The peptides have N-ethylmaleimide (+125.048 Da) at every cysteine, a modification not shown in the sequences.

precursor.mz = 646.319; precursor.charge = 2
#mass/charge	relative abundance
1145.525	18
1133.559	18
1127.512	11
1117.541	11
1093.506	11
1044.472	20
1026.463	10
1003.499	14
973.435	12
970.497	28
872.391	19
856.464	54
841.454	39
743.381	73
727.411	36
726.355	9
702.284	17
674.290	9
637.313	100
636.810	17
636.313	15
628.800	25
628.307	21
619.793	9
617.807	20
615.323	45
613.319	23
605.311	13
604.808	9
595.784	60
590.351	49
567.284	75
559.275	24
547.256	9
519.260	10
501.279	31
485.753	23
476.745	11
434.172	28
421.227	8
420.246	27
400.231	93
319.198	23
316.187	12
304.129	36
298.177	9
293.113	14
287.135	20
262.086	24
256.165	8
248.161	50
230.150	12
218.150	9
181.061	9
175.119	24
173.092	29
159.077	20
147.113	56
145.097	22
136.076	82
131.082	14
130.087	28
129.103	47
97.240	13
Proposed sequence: GTYENHGLTATK
How sure: 0.99
PTMs: none
Monoisotopic mass: 1290.6204 Da
Share of listed intensity explained: 54%
Bonds covered: 10 of 11
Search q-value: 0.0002
Protein: Protein croquemort (crq, Q27367)
Protein positions: 294-305
Protein's organism: Drosophila melanogaster
Measured neutral mass: 1290.623 Da
Stretches of unproven order: G7-L8
Fragment ions:
m/z 147.113: y1
m/z 248.161: y2
m/z 319.198: y3
m/z 420.246: y4
m/z 590.351: y6
m/z 727.411: y7
m/z 841.454: y8
m/z 421.227: y8²⁺
m/z 970.497: y9
m/z 485.753: y9²⁺
m/z 1133.559: y10
m/z 567.284: y10²⁺
m/z 617.807: y11²⁺
m/z 159.077: b2
m/z 702.284: b6
m/z 872.391: b8
m/z 973.435: b9
m/z 1044.472: b10
m/z 1145.525: b11
m/z 129.103: y1-H2O
m/z 130.087: y1-NH3
m/z 230.150: y2-H2O
m/z 476.745: y9-H2O²⁺
m/z 304.129: b3-H2O
m/z 1026.463: b10-H2O
m/z 1127.512: b11-H2O
m/z 131.082: a2
m/z 674.290: a6
m/z 637.313: precursor-H2O²⁺
m/z 293.113: int YE
m/z 136.076: imm(Y)
Likely co-fragmented peptide: TANM[Oxidation]LQNTPQR (2+, m/z 645.32): b2 173.092, y1 175.119, b3 287.135, y3 400.231, b4 434.172, y4 501.279, b5 547.256, y5 615.323, y6 743.381, y7 856.464, y8 1003.499, y9 1117.541

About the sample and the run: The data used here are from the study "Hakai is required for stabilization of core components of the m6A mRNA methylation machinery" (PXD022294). The sample was prepared from Drosophila melanogaster. Proteolytic enzyme: trypsin. The mass spectrometer used was Q Exactive Plus, with HCD as the fragmentation method.